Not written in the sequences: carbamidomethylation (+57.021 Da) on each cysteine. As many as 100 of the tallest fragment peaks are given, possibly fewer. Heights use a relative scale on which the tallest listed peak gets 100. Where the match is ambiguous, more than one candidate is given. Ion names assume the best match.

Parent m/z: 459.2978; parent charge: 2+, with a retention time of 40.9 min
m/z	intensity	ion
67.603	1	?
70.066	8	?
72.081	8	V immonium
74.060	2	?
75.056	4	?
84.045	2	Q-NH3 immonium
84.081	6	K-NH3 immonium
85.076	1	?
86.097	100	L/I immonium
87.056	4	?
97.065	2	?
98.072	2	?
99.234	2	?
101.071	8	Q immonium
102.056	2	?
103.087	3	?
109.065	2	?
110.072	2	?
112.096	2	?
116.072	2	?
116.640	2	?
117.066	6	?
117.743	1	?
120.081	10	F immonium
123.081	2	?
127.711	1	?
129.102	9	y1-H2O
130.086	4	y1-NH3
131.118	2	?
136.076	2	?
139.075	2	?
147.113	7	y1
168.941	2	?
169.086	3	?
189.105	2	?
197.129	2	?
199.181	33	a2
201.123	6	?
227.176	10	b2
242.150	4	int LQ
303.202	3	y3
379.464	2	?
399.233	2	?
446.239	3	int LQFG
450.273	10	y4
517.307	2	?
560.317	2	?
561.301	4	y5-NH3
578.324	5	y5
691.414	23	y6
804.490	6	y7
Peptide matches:
* LLLQFGVK (near certain)
Mods: none; Elemental formula: C45H76N10O10; Theoretical neutral mass: 916.5746 Da; Mass error: +7.0 ppm; Share of listed intensity explained: 77%; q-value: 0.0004; Protein: Malic enzyme, NAD binding domain protein (ANACAC_02022, B0MEM7); Protein's organism: Anaerostipes caccae; Precursor neutral mass: 916.581 Da; Order not shown by the fragments: G6-V7

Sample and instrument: Species listed for the study: Anaerostipes caccae and Pseudoramibacter alactolyticus. Sample details: material: cells; time: mid-exponential phase. Enzymatic digestion was performed using trypsin. Fragment spectra were generated by HCD and measured on Q Exactive.